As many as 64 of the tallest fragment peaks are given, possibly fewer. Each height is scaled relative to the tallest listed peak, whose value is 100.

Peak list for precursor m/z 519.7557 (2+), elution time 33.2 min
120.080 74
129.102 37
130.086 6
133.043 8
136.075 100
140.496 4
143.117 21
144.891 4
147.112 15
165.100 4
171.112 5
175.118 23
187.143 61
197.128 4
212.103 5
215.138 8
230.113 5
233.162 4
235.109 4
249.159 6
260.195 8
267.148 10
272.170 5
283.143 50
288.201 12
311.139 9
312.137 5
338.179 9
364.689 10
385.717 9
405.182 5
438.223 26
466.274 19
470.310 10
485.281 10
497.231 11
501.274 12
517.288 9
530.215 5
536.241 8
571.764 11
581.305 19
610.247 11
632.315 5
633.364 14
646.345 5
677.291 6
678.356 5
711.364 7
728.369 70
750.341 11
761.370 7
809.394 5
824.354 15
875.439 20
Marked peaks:
- F immonium, 120.080
- Y immonium, 136.075
- y1, 175.118
- a2, 283.143
- b2, 311.139
- y2, 338.179
- y5 2+, 364.689
- y6 2+, 438.223
- y3, 466.274
- y4, 581.305
- y5, 728.369
- y6, 875.439
Shortlist:
1. YFFDKYR	99%
PTMs: none
Chemical formula: C52H67N11O12
Precursor mass error: -0.2 ppm
Share of listed intensity explained: 50%
Backbone bonds with an ion: 6 of 6
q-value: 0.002
Species: Caenorhabditis elegans
Neutral mass: 1037.497 Da

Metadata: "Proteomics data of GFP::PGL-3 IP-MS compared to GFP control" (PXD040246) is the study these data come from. Organism: Caenorhabditis elegans. The sample: material: embryos; treatment: heat stress (26 °C); extract: GFP-Trap immunoprecipitation. Proteins were cut into peptides with trypsin. MS instrument: Orbitrap Exploris 480 | fragmentation: HCD.